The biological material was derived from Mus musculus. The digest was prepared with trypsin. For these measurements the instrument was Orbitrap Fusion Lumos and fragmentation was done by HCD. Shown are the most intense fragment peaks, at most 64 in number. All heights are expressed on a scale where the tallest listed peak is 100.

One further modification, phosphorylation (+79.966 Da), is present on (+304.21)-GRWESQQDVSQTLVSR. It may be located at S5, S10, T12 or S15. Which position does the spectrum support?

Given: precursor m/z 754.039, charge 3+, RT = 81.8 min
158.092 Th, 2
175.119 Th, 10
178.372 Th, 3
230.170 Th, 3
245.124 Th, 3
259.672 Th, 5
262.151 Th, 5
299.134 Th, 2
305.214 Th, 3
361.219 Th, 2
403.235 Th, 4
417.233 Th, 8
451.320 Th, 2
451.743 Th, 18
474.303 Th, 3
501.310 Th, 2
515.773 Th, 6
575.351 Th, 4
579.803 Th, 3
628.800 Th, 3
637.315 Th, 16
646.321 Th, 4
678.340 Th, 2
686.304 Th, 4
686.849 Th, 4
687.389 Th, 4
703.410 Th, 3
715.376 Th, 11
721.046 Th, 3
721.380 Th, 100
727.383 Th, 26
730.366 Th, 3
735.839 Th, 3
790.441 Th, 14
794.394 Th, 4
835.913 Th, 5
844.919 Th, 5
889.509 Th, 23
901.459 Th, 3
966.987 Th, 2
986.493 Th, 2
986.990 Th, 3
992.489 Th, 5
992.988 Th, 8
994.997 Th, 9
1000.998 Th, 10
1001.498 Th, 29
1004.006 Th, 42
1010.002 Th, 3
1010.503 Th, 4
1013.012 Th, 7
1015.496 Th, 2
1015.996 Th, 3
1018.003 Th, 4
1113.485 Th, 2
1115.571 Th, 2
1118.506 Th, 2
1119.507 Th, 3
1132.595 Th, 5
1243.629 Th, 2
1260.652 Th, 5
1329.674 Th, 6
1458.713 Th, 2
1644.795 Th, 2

Judged by y7 at 790.441, y8 at 889.509 and y11 at 1260.652, the fit is to S5 and not to S10. S5, not T12, is consistent with y7 at 790.441, y8 at 889.509 and y11 at 1260.652. There is a fit between y7 at 790.441, y8 at 889.509 and y11 at 1260.652 and S5, and none between y7 at 790.441, y8 at 889.509 and y11 at 1260.652 and S15. The site is S5, and the peptide is written (+304.21)-GRWES(+79.97)QQDVSQTLVSR.

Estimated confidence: 0.99
Matched peaks:
  175.119 y1
  262.151 y2
  361.219 y3
  474.303 y4
  575.351 y5
  703.410 y6
  790.441 y7
  889.509 y8
  1132.595 y10
  1260.652 y11
  259.672 b2^2
  417.233 b4^2
  686.304 b8^2
  735.839 b9^2
  158.092 y1-17
  245.124 y2-17
  1115.571 y10-17
  1243.629 y11-17
  1329.674 y12-98
  1458.713 y13-98
  1644.795 y14-98
  501.310 b2-17
  687.389 b3-17
  451.743 b5-98^2
  515.773 b6-98^2
  579.803 b7-98^2
  637.315 b8-98^2
  686.849 b9-98^2
  730.366 b10-98^2
  794.394 b11-98^2
  844.919 b12-98^2
  901.459 b13-98^2
  721.380 precursor-98^3
  305.214 intact tag